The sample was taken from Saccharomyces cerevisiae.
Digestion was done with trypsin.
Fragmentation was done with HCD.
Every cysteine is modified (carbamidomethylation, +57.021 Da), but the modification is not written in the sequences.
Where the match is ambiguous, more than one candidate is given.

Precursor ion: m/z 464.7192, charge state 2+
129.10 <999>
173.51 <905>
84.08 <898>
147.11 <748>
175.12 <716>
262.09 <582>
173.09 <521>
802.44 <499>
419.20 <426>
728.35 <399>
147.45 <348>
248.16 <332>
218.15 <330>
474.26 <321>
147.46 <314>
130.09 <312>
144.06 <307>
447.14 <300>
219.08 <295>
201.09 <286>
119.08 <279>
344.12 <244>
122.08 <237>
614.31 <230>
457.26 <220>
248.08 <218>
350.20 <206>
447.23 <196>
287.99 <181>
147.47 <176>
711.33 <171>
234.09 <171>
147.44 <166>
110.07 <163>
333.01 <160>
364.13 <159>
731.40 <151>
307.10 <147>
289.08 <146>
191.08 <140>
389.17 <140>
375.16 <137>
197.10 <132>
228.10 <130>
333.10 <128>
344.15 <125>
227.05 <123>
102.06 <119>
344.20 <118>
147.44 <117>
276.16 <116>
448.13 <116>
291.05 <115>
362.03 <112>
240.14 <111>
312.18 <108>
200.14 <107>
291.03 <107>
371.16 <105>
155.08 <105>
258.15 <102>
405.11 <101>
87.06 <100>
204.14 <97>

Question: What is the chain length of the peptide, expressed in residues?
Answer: Length: 8 residues.

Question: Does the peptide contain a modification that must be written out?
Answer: None.

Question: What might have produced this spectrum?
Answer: AENSNTHR
Match probability: 98%

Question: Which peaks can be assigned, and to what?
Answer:
- y1, 175.12
- y2, 312.18
- y5, 614.31
- y6, 728.35
- b2, 201.09
- y6-17, 711.33
- a2, 173.09
- N immonium, 87.06
- E immonium, 102.06
- H immonium, 110.07

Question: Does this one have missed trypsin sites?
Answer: Zero.

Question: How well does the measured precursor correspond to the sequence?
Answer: Error in ppm: +8.6 (calculated m/z 464.7152).

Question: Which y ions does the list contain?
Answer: y1, y2, y5 and y6.